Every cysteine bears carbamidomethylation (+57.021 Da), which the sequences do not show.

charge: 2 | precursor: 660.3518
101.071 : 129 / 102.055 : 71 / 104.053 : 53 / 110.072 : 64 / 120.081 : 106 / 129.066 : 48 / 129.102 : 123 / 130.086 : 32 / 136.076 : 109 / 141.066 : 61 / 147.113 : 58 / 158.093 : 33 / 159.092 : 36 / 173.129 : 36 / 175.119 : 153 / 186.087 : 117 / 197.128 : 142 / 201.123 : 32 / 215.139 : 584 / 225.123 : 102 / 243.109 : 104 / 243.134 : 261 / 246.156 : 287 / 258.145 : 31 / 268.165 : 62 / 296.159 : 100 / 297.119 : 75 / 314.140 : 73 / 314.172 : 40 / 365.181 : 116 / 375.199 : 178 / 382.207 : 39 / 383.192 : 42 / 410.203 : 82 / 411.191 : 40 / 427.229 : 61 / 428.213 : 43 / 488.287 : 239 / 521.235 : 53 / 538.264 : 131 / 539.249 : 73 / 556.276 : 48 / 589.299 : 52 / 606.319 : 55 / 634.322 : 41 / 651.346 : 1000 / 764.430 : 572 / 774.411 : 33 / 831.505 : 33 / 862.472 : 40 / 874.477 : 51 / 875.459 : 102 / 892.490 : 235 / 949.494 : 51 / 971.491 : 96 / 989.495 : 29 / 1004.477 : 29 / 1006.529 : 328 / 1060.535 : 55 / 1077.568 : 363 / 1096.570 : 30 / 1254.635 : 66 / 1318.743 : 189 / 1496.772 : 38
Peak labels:
101.071	immonium Q
102.055	a1+
136.076	immonium Y
158.093	y1-NH3+
175.119	y1+
186.087	int(AN)
215.139	a2+
225.123	b2-H2O+
243.109	int(NQ)
243.134	b2+
246.156	y2+
296.159	b3-H2O+
314.172	b3+
375.199	y3+
410.203	b4-H2O+
411.191	b4-NH3+
427.229	int(LANQ)
428.213	b4+
488.287	y4+
538.264	b5-H2O+
539.249	b5-NH3+
556.276	b5+
634.322	y5-NH3+
651.346	y5+
764.430	y6+
874.477	y7-H2O+
875.459	y7-NH3+
892.490	y7+
1006.529	y8+
1060.535	y9-NH3+
1077.568	y9+
Proposed peptide: ELANQIYLEAR [firm, 99%]
Elemental formula: C58H94N16O19; Intensity explained: 74%; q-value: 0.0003; Stretches of unproven order: E1-L2

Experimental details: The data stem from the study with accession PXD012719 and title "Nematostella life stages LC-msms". Origin (species): Nematostella vectensis. Proteins were cut into peptides with trypsin. Tandem mass spectra were obtained on Q Exactive. Fragment peaks have been charge-reduced to 1+ wherever their charge could be determined.